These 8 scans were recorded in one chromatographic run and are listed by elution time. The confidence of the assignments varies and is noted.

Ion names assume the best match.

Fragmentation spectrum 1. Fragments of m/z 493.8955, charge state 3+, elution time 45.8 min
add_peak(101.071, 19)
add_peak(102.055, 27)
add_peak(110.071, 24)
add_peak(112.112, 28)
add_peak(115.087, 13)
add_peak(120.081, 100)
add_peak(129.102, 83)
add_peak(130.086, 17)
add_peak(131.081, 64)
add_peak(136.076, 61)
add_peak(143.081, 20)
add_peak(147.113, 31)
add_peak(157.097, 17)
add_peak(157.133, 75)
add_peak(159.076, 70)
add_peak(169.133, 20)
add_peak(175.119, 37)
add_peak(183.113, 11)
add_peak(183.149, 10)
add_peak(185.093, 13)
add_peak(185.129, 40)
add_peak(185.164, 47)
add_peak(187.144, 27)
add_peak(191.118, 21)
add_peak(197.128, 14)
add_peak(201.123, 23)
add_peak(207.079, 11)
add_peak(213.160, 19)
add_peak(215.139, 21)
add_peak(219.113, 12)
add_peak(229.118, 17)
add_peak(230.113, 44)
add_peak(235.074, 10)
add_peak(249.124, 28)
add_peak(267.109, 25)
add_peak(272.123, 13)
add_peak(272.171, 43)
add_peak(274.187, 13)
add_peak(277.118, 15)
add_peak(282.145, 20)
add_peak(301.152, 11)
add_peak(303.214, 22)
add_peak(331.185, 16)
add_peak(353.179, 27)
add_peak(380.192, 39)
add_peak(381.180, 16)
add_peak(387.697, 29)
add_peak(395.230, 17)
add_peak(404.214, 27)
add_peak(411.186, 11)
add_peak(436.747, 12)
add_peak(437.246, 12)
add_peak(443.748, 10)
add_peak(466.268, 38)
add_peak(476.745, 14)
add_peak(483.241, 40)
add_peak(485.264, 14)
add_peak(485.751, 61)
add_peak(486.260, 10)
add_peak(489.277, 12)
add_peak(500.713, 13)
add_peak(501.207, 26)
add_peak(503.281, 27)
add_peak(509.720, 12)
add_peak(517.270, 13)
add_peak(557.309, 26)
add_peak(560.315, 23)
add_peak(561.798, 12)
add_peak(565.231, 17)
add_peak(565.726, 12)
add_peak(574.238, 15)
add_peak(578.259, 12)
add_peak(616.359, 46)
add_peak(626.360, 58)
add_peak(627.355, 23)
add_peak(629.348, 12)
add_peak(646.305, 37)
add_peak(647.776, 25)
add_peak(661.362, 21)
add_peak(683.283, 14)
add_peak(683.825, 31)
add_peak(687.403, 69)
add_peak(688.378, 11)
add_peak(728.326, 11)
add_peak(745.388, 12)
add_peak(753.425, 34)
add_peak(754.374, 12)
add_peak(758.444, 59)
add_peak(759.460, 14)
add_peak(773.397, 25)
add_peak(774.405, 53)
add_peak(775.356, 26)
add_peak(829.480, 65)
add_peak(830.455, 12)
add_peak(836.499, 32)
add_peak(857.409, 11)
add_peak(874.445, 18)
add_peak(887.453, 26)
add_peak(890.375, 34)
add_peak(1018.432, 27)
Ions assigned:
y1 +R 175.119
y4 +GNH 483.241
y5 +Y 646.305
y7 +DE 890.375
y8 +Q 1018.432
y8^2 509.720
y9^2 +E 574.238
y10^2 +F 647.776
b2 +LA 185.129
y8-H2O^2 500.713
y8-NH3^2 501.207
y9-H2O^2 565.231
y9-NH3^2 565.726
a2 157.133
imm Q 101.071
imm E 102.055
imm H 110.071
imm F 120.081
imm Y 136.076
Putative peptide: LAFEQDEYGNHR isolated at M+1
Probability correct: 99%
Could also be: -
Calculated mass: 1477.6586 Da
Precursor neutral mass: 1478.665 Da (M+1 peak)
Order taken from the database: L1-A2, D6-E7, G9-H11

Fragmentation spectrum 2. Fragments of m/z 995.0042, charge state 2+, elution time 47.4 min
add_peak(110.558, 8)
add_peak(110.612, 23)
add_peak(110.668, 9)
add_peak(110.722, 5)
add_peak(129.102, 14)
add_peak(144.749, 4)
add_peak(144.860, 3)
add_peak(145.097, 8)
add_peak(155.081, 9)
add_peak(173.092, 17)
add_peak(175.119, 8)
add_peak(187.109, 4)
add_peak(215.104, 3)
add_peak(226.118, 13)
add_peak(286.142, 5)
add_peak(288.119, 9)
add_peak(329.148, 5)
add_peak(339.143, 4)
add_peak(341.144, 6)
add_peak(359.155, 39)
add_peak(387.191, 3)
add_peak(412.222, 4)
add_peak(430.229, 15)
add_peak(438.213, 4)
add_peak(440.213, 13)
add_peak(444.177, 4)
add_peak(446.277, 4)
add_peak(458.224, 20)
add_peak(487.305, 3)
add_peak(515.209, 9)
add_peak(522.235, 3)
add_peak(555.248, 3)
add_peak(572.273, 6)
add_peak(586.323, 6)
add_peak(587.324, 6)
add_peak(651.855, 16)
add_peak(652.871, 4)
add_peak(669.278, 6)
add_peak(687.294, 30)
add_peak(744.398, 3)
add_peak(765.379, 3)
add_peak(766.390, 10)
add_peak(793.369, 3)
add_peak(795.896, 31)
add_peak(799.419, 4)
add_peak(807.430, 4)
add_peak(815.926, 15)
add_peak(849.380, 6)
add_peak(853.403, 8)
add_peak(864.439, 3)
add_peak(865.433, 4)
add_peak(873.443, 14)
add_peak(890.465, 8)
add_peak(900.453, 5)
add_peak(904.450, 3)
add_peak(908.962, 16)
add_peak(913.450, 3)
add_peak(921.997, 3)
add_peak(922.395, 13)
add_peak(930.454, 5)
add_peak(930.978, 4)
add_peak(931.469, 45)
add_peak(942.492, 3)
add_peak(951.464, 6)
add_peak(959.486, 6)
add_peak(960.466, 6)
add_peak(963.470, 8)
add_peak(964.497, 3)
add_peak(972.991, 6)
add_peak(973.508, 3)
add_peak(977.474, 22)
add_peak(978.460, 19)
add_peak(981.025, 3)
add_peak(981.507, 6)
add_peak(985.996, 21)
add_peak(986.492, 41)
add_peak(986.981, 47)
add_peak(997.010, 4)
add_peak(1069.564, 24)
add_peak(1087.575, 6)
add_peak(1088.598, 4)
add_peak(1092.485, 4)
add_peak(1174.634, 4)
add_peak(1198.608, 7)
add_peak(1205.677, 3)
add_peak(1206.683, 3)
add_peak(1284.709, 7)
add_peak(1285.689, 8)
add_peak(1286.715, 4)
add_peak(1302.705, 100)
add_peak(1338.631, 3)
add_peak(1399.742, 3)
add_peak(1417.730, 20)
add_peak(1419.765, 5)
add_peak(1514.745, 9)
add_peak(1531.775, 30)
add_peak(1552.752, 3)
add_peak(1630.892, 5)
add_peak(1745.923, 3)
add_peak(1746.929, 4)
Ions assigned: none made
Putative peptide: unassigned
Precursor neutral mass: 1987.994 Da

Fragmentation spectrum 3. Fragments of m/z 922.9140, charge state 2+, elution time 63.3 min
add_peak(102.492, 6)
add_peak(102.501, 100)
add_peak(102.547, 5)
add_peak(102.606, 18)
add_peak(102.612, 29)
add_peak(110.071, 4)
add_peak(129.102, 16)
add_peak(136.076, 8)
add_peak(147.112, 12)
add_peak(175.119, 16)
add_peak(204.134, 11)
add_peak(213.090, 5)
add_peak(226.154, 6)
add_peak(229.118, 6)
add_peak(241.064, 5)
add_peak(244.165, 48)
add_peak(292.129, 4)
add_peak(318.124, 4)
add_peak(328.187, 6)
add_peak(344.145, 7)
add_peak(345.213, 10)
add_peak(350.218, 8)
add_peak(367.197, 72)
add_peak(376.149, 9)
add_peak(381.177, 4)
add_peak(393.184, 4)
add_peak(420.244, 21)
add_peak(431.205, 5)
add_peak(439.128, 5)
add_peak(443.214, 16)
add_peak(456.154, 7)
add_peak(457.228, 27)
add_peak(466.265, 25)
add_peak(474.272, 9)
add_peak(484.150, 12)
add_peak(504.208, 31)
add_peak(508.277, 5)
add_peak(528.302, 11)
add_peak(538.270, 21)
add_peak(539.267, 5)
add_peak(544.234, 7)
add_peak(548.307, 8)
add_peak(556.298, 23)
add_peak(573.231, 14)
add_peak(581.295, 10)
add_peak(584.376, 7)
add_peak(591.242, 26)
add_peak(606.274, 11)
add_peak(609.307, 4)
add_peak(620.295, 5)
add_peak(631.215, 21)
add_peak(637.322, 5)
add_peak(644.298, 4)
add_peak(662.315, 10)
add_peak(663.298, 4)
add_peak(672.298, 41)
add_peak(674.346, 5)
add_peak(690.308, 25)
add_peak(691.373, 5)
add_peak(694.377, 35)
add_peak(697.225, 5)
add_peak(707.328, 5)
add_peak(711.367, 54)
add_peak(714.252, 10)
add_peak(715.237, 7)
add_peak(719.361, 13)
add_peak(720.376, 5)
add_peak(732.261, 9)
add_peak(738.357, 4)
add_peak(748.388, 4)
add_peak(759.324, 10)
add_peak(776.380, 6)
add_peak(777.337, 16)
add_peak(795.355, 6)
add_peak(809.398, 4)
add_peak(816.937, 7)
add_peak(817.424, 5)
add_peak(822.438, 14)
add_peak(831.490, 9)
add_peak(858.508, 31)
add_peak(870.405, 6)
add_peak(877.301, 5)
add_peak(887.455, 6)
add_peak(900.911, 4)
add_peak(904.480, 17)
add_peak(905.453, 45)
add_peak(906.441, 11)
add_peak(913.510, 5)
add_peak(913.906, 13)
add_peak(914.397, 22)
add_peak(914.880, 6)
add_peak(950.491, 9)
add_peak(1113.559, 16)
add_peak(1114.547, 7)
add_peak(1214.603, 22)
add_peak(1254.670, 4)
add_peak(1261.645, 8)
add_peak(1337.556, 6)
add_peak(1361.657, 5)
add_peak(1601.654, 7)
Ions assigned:
y1 +K 147.112
y2 +P 244.165
y3 +T 345.213
y4 +Y 508.277
y5 +E 637.322
y7 +GK 822.438
y8 +Q 950.491
y9 +Y 1113.559
y10 +T 1214.603
y11 +F 1361.657
y12^2 +N 738.357
b2 +C(pyrocam)P 241.064
b4 +EN 484.150
b5 +F 631.215
b6 +T 732.261
b11 1337.556
b13 +YT 1601.654
y1-H2O 129.102
y2-H2O 226.154
y3-NH3 328.187
y5-NH3 620.295
y6-NH3 748.388
b6-H2O 714.252
b6-NH3 715.237
a4 456.154
prec-H2O^2 913.906
prec-NH3^2 914.397
imm Y 136.076
Putative peptide: C(pyrocam)PENFTYQGKEYTPK
Probability correct: 75%
Could also be: -
Precursor neutral mass: 1843.813 Da

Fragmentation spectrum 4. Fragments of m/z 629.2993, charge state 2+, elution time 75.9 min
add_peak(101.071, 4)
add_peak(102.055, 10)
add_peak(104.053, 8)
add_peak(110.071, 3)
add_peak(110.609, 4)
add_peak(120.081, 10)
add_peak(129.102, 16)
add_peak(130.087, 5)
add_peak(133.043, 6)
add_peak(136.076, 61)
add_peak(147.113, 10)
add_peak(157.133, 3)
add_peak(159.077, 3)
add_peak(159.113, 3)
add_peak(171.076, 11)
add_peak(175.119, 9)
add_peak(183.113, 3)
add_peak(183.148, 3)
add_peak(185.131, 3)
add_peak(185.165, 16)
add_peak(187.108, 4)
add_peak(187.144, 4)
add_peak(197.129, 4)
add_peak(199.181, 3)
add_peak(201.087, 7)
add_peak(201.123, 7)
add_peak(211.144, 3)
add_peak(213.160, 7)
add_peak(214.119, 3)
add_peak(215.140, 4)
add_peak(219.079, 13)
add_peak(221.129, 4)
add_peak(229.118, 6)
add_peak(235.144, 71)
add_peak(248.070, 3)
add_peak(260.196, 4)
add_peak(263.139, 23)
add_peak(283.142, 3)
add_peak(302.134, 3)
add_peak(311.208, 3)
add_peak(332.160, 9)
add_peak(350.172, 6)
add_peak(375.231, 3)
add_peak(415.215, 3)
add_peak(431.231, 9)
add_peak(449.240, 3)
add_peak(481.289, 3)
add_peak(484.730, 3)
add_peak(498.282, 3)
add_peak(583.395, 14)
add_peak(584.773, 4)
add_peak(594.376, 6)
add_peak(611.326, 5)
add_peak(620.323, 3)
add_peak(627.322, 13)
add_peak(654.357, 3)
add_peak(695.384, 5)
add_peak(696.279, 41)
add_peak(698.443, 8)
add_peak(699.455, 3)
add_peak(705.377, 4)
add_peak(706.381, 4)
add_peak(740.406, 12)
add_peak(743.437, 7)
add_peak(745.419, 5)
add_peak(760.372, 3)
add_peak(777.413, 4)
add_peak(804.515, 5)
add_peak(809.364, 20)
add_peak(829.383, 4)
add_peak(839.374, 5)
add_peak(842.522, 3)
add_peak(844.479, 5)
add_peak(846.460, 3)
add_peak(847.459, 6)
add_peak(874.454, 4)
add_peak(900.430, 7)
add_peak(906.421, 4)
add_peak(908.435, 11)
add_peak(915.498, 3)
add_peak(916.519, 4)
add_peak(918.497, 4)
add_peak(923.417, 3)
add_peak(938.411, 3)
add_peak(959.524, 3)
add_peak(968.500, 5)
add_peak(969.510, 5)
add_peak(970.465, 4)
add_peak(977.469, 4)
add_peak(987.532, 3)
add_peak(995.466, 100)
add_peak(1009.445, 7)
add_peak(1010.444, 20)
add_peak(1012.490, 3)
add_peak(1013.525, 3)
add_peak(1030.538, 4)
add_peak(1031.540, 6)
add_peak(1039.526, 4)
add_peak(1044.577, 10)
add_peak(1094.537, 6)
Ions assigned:
y7 696.279
y8 +I 809.364
y9 +V 908.435
y10 +S 995.466
y11 +V 1094.537
b2 +YV 263.139
b3 +S 350.172
b4 +V 449.240
y2-H2O 201.087
b3-H2O 332.160
b4-H2O 431.231
a2 235.144
int. SA 159.077
int. VS-CO 159.113
int. IP-CO 183.148
int. VI-CO 185.165
int. VS 187.108
int. IP 211.144
int. VI 213.160
imm E 102.055
imm Y 136.076
Putative peptide: YVSVIPAESAEA with a sodium ion in place of a proton (+21.982 Da); the site is not settled
Probability correct: 90%
Could also be: -
Source protein: Large ribosomal subunit protein bL27 (rpmA, A0A3E4KZW0)
Precursor neutral mass: 1256.584 Da

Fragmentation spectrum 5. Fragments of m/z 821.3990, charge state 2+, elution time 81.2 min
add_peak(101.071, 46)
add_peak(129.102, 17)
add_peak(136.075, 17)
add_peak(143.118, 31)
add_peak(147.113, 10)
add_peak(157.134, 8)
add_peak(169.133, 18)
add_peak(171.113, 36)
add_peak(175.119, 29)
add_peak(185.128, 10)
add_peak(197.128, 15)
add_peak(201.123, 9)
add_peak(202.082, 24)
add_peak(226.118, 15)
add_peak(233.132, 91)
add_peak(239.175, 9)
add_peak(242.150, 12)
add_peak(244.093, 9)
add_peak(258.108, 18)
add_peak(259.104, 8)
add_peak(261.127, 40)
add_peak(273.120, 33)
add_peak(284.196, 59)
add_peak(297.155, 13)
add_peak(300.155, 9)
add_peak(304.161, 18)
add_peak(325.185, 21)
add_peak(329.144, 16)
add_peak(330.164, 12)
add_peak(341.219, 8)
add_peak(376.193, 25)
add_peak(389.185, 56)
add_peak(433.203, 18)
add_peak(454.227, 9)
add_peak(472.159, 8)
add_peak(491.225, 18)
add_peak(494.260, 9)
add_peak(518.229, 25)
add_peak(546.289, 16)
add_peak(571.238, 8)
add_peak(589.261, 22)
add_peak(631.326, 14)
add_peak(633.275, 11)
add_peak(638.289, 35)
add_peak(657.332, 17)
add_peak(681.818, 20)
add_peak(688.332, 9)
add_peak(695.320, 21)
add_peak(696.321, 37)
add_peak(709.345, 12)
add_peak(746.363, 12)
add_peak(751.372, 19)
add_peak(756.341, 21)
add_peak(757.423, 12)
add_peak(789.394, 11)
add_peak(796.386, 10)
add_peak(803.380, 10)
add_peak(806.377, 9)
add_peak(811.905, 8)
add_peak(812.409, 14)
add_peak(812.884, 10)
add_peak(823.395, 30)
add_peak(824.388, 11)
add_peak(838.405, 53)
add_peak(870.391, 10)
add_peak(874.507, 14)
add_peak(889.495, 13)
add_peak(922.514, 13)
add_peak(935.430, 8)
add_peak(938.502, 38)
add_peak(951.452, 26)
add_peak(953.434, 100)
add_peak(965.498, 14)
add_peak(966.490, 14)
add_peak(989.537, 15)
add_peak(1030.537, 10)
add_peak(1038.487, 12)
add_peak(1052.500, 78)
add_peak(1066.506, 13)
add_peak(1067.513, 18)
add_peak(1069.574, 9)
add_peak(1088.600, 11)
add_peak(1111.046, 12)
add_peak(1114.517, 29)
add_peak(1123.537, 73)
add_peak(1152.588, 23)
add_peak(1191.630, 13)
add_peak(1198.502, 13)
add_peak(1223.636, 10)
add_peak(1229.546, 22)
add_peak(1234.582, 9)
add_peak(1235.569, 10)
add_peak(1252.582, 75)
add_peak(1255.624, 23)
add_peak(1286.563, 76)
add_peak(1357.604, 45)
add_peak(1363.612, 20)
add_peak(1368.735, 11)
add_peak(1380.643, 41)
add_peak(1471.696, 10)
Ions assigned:
y1 +R 175.119
y2 +E 304.161
y3 +E 433.203
y4 +L 546.289
y5 +Y 709.345
y6 +N 823.395
y7 +Q 951.452
y8 +Y 1114.517
y9 +D 1229.546
y10 +G 1286.563
y11 +A 1357.604
b2 +GL 171.113
b3 +L 284.196
a2 143.118
int. LAG 242.150
int. AGD 244.093
imm Q 101.071
imm Y 136.075
Putative peptide: GLLAGDYQNYLEER isolated at M+1
Probability correct: 99%
Could also be: -
Calculated mass: 1639.7842 Da
Precursor neutral mass: 1640.783 Da (M+1 peak)
Order taken from the database: G1-L2

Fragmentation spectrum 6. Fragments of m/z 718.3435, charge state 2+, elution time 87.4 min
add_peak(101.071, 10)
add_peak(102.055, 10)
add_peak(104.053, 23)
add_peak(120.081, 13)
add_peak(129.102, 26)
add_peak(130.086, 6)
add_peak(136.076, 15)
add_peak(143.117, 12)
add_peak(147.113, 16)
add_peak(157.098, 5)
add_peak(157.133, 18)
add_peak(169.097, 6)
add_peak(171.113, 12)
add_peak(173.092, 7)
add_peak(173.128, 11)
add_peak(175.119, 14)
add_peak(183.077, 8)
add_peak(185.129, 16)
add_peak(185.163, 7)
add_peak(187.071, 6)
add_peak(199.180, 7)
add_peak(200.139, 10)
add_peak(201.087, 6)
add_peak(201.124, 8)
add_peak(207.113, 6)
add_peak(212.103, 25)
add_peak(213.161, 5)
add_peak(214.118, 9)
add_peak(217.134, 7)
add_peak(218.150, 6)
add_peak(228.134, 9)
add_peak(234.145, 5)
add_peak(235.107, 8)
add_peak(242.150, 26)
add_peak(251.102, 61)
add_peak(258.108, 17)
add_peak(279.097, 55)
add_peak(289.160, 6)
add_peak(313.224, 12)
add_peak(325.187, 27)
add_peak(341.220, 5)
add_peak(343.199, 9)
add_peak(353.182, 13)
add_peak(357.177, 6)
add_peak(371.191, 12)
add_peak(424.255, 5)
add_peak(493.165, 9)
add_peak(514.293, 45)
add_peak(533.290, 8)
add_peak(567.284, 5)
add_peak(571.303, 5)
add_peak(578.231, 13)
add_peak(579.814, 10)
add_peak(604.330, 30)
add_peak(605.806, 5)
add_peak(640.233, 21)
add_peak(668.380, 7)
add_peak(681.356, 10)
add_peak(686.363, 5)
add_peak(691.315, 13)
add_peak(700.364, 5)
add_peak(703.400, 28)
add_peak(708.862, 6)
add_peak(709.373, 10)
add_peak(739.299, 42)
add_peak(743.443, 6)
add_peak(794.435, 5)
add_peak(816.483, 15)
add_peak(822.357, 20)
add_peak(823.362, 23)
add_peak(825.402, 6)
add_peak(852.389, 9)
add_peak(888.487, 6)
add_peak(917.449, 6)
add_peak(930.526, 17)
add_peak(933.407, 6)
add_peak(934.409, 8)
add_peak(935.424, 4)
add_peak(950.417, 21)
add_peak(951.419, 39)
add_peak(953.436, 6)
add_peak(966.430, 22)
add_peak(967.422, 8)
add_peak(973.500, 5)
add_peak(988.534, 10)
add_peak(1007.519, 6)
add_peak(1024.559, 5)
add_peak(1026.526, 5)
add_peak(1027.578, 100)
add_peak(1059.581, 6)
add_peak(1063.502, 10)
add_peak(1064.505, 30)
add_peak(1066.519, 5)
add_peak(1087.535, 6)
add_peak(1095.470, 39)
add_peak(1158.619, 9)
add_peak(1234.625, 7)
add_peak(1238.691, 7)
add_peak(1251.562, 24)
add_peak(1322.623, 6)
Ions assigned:
y1 +R 175.119
y2 +N 289.160
y4 +C(cam)E 578.231
y5 +L 691.315
y6 +M 822.357
y7 +Q 950.417
y8 +L 1063.502
b2 +EA 201.087
b3 +G 258.108
b4 +L 371.191
b2-H2O 183.077
b4-H2O 353.182
a1 102.055
a2 173.092
a4 343.199
imm Q 101.071
imm M 104.053
y6 isotope 823.362
y7 isotope 951.419
y8 isotope 1064.505
Putative peptide: EAGLLQMLC(cam)ENR isolated at M+2
Probability correct: 90%
Could also be: -
Calculated mass: 1432.6803 Da
Precursor neutral mass: 1434.672 Da (M+2 peak)
Order taken from the database: E1-A2, C9-E10

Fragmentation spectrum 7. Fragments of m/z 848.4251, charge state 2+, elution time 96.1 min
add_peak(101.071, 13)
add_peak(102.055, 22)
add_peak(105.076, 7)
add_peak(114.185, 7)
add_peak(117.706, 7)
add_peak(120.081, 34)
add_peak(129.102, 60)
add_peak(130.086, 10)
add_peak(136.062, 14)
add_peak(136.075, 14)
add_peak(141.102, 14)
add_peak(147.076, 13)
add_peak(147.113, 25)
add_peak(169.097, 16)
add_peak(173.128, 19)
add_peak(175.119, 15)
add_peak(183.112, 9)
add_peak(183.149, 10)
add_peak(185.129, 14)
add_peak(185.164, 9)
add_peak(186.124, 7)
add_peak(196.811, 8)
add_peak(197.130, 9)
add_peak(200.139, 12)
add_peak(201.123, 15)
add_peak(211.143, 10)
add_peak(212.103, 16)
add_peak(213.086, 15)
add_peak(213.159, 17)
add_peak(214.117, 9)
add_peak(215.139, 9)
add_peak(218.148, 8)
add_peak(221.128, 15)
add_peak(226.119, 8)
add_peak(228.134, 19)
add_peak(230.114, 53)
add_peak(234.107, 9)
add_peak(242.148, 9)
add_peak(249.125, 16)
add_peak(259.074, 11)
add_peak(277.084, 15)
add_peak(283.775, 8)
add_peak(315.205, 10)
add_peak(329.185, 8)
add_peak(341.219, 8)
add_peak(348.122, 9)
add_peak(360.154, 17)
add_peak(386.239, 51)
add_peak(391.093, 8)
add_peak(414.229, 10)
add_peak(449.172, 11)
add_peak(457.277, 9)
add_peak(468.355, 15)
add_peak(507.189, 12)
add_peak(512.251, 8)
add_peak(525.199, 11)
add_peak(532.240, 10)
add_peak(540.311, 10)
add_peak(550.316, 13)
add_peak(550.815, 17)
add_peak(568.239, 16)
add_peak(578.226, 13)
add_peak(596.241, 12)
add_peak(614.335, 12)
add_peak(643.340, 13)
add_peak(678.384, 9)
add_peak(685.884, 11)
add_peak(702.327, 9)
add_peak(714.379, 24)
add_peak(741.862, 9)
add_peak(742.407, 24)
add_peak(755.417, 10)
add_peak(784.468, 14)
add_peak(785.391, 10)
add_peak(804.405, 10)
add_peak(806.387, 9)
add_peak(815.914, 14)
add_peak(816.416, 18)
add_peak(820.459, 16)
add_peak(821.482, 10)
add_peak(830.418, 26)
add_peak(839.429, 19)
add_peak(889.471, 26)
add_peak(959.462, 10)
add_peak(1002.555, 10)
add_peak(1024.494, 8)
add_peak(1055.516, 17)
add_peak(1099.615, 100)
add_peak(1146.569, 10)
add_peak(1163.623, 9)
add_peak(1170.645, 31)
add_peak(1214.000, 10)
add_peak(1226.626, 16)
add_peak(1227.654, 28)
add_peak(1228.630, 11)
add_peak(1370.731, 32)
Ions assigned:
y1 +K 147.113
y2 +A 218.148
y4 +PA 386.239
y7 +ENL 742.407
y8 +F 889.471
y9 +L 1002.555
y10 +P 1099.615
y10^2 550.316
y11 +A 1170.645
b2 +FT 249.125
b4 +EM(ox) 525.199
b5 +A 596.241
b7 +PL 806.387
y1-H2O 129.102
y1-NH3 130.086
y2-H2O 200.139
y2-NH3 201.123
b3-H2O 360.154
b4-H2O 507.189
b5-CH4SO 532.240
b5-H2O 578.226
a2 221.128
a5 568.239
prec-NH3^2 839.429
int. EM(ox)A 348.122
int. TEM(ox)A 449.172
int. PLFENL 714.379
imm E 102.055
imm F 120.081
y10^2 isotope 550.815
Putative peptide: FTEM(ox)APLFENLPAAK isolated at M+1
Probability correct: 99%
Could also be: -
Calculated mass: 1693.8385 Da
Precursor neutral mass: 1694.836 Da (M+1 peak)
Order taken from the database: F1-T2, E3-M4, E9-L11, P12-A13

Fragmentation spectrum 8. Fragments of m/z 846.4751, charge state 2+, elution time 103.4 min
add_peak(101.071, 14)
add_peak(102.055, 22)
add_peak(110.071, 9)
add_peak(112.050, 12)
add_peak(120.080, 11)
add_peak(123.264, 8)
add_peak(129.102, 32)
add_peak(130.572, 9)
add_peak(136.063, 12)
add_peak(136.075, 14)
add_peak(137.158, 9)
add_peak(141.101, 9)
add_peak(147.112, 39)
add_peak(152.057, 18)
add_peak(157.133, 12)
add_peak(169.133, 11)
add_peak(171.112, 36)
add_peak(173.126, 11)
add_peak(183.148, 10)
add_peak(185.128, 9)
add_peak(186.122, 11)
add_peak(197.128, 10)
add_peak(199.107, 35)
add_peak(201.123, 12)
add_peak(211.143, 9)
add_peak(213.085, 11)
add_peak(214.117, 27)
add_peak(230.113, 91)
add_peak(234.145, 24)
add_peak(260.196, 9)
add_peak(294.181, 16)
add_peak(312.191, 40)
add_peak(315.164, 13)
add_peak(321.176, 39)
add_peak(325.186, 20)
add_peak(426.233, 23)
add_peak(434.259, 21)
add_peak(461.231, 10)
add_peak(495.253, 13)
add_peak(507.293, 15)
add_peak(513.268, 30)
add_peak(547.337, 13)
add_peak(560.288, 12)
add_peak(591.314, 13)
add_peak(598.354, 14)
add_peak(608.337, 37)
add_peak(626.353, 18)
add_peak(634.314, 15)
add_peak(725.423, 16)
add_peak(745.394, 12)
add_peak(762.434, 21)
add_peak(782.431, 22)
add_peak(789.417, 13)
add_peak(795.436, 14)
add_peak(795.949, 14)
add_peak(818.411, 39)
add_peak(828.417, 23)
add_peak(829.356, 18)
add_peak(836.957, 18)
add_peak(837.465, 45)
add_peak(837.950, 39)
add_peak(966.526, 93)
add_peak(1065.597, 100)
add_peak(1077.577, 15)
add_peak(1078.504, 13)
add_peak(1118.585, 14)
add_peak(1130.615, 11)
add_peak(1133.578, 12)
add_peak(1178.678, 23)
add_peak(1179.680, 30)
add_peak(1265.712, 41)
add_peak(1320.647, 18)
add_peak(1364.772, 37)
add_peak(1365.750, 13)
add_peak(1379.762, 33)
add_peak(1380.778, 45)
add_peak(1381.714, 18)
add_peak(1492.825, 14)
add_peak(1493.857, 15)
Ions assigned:
y1 +K 147.112
y2 +S 234.145
y3 +S 321.176
y4 +L 434.259
y5 +I 547.337
y7 +SQ 762.434
y9 +GF 966.526
y10 +V 1065.597
y11 +I 1178.678
y12 +S 1265.712
y13 +N 1379.762
y14 +L 1492.825
y15^2 +P 795.436
b2 +TP 199.107
b3 +L 312.191
b4 +N 426.233
b5 +S 513.268
b6 +I 626.353
b7 +V 725.423
b8 +G 782.431
y1-H2O 129.102
b3-H2O 294.181
b5-H2O 495.253
b6-H2O 608.337
a2 171.112
a6 598.354
prec-H2O^2 836.957
prec-NH3^2 837.465
int. SI-CO 173.126
int. PL-CO 183.148
int. SI 201.123
int. PL 211.143
int. LNS 315.164
int. PLN 325.186
imm Q 101.071
imm F 120.080
y11 isotope 1179.680
Putative peptide: TPLNSIVGFSQILSSK isolated at M+1
Probability correct: 99%
Could also be: -
Calculated mass: 1689.9301 Da
Precursor neutral mass: 1690.936 Da (M+1 peak)
Order taken from the database: S10-Q11

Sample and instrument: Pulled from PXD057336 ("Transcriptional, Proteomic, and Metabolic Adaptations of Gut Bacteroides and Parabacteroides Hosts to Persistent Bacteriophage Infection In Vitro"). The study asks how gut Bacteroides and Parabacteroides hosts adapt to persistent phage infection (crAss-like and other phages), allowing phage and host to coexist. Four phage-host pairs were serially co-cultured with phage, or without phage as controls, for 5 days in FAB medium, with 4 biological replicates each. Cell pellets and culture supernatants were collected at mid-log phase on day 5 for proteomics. Protein cleavage by trypsin. Tandem mass spectra were obtained on Orbitrap Exploris 480 by means of HCD fragmentation.